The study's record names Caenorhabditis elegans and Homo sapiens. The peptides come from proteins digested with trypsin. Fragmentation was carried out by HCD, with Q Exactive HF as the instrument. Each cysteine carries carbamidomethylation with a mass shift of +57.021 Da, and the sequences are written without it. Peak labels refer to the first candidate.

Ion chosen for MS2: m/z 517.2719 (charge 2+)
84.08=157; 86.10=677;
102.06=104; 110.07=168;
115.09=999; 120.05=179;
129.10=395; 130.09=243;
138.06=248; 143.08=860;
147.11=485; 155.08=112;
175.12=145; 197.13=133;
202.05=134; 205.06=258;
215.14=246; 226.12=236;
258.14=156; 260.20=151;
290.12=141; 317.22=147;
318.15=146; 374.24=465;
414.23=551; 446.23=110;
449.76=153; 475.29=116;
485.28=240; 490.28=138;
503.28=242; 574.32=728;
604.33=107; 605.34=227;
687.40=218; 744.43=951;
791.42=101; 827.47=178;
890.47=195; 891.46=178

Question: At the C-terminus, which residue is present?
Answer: Lysine, written K.

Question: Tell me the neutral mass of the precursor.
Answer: 1032.529 Da [(m/z − 1.00728) × 2].

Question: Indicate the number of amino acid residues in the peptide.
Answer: It has 11 residues.

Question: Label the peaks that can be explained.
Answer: 147.11 y1, 260.20 y2, 317.22 y3, 374.24 y4, 503.28 y5, 574.32 y6, 687.40 y7, 744.43 y8, 891.46 y9, 446.23 y9 2+, 143.08 b2, 290.12 b3, 129.10 y1-H2O, 130.09 y1-NH3, 485.28 y5-H2O, 414.23 y9-CH4SO 2+, 226.12 b3-CH4SO, 115.09 a2, 205.06 internal-M[Oxidation]G, 318.15 internal-M[Oxidation]GL, 84.08 K-NH3 immonium, 86.10 L/I immonium, 102.06 E immonium

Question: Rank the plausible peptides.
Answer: AAM[Oxidation]GLAEGGLK
Certainty: very high, 99%

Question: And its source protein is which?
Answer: Succinate dehydrogenase [ubiquinone] flavoprotein subunit, mitochondrial (sdha-1, Q09508, Caenorhabditis elegans), residues 57 to 67.

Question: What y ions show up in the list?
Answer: y1, y2, y3, y4, y5, y6, y7, y8 and y9.

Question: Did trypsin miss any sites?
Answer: No missed sites.